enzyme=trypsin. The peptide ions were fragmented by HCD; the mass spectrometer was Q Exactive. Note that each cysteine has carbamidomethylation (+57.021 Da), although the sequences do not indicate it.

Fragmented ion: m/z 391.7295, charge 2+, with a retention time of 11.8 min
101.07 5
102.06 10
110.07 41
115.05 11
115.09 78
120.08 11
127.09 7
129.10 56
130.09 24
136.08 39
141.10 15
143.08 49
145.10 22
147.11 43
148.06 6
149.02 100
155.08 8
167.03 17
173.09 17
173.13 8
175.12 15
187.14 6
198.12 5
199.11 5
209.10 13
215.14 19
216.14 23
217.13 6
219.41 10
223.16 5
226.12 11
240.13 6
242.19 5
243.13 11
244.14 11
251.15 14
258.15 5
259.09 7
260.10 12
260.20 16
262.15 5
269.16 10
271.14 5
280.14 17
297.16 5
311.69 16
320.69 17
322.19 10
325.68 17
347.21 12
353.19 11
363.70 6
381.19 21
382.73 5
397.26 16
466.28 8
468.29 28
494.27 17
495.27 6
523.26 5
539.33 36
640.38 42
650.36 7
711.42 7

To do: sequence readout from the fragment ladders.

The precursor ion at m/z 391.7295 carries charge 2+, so its neutral mass is 781.444 Da.

y series | from C-terminus | start H2O + H+ (19.018):
y1 147.11: +128.09 = K
y2 260.20: +113.09 = L/I
y3 397.26: +137.06 = H
y4 468.29: +71.03 = A
y5 539.33: +71.04 = A
y6 640.38: +101.05 = T
y7 711.42: +71.04 = A
Step from the last y ion to MH+: 71.03 = A

Stepping through the b ions from the N-terminus, beginning from a proton (1.007):
b2 143.08: +142.07 = tentatively A + A
b 523.26: +380.18 = an unresolved gap
From the final b ion to the full peptide (MH+, water subtracted): 241.18 = possibly K + L/I (order not shown)

The matched sequence, AATAAHLK, has a theoretical mass of 781.445 Da. The ladders do not distinguish L from I.

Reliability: confident, 99%
Fragment ions: Imm-H = 110.07; a2 = 115.09; y1-H2O = 129.10; y1-NH3 = 130.09; b2 = 143.08; internal AT-CO = 145.10; y1 = 147.11; internal AT-H2O = 155.08; internal AT = 173.09; internal AH = 209.10; internal HL-CO = 223.16; b3-H2O = 226.12; y2-H2O = 242.19; internal HL = 251.15; y2 = 260.20; internal AAH = 280.14; b4-H2O = 297.16; y6-H2O++ = 311.69; y6++ = 320.69; internal AHL = 322.19; y7-H2O++ = 347.21; internal TAAH = 381.19; parent-H2O++ = 382.73; y3 = 397.26; y4 = 468.29; a6 = 495.27; b6 = 523.26; y5 = 539.33; y6 = 640.38; y7 = 711.42